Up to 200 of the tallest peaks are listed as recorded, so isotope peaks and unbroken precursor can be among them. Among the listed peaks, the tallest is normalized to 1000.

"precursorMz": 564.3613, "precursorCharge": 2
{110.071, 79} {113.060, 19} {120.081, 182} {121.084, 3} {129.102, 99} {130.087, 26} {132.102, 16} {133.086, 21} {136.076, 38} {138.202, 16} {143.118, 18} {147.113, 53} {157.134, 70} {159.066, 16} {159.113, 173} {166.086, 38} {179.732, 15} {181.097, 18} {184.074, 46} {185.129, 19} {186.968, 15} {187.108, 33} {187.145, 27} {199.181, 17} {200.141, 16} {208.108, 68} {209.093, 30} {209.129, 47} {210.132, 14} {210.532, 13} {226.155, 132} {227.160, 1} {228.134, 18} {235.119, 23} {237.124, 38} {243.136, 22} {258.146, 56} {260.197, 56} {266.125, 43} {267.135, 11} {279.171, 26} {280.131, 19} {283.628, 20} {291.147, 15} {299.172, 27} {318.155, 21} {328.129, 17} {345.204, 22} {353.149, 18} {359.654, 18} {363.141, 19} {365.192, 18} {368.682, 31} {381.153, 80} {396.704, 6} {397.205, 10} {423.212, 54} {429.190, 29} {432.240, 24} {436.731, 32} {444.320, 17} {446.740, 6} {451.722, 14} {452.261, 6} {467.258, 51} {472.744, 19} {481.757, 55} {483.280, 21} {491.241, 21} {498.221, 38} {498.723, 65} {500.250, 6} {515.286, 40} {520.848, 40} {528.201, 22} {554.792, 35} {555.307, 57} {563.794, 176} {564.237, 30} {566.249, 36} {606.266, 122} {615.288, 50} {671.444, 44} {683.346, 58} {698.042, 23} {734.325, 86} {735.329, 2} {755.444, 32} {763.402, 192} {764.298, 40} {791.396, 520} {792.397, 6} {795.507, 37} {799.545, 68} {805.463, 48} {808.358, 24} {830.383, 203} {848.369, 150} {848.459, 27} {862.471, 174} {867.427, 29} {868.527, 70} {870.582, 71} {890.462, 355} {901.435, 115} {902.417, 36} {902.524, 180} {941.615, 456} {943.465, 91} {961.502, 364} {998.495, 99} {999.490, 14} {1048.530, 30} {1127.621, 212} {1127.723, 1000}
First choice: SVAAKNLALLK - confident, 99%
Mods: none | Calculated mass: 1126.7074 Da | Mass error: +0.6 ppm | Explained intensity: 29% | From protein: Mitogen-activated protein kinase 7 (MAPK7, Q13164) | Measured neutral mass: 1126.708 Da | Residues whose order the peaks leave open: N6-L7
Peaks accounted for:
147.113  y1
260.197  y2
444.320  y4
671.444  y6
799.545  y7
870.582  y8
941.615  y9
520.848  y10²⁺
187.108  b2
258.146  b3
755.444  b8
868.527  b9
129.102  y1-H2O
130.087  y1-NH3
159.113  a2
1127.723  p

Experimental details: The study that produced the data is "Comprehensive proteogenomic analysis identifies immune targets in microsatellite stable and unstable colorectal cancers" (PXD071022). Sample origin: Homo sapiens. Sample details: material: primary tumor tissue (colon); clinical group: gastrointestinal stromal tumor; extract: HLA class I peptides (W6/32 immunoprecipitation). The peptides went into the measurement without being digested by a protease. The mass spectrometer was Orbitrap Ascend.